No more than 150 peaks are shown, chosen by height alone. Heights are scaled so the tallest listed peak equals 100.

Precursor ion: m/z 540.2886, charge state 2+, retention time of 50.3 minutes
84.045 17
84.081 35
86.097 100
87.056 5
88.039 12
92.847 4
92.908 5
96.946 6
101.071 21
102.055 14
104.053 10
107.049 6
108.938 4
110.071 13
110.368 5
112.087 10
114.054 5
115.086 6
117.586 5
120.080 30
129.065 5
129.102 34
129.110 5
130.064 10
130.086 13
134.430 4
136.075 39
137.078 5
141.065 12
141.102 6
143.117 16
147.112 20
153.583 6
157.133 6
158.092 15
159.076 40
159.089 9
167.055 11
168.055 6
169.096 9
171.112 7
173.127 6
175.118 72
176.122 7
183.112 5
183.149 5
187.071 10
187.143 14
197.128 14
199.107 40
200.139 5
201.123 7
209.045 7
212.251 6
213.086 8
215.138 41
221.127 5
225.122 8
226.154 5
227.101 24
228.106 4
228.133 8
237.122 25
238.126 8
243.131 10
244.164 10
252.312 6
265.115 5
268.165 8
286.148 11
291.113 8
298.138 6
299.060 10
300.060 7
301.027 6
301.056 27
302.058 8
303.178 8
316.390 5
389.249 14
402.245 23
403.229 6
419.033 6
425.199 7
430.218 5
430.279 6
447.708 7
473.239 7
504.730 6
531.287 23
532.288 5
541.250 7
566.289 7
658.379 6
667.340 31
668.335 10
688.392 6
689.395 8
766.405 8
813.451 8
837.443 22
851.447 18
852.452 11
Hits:
* ELAVTYLDR, probability 0.99
Formula: C48H78N12O16
Theoretical neutral mass: 1078.5659 Da
Explained intensity: 34%
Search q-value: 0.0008
From protein: Vitamin B12-dependent ribonucleotide reductase (nrdJ, A0A0K2GCN6)
Location: 1048-1056
Organism: Nitrospira moscoviensis
Order not fixed by the main ion series: E1-L2, L7-D8
Assigned peaks: y1 +R at 175.118; y3 +LD at 403.229; y4 +Y at 566.289; y5 +T at 667.340; y6 +V at 766.405; y7 +A at 837.443; b2 +EL at 243.131; y1-17 at 158.092; b2-18 at 225.122; a1 at 102.055; a2 at 215.138; prec-18(2+) at 531.287; E-18 immonium at 84.045; L/I immonium at 86.097; D immonium at 88.039; R-17 immonium at 112.087; Y immonium at 136.075; Y immonium 13C at 137.078; y1 13C at 176.122

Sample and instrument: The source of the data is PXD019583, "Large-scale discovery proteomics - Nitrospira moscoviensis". The analysed material came from Nitrospira moscoviensis. Digestion: trypsin. The experiment used Q Exactive as its mass spectrometer.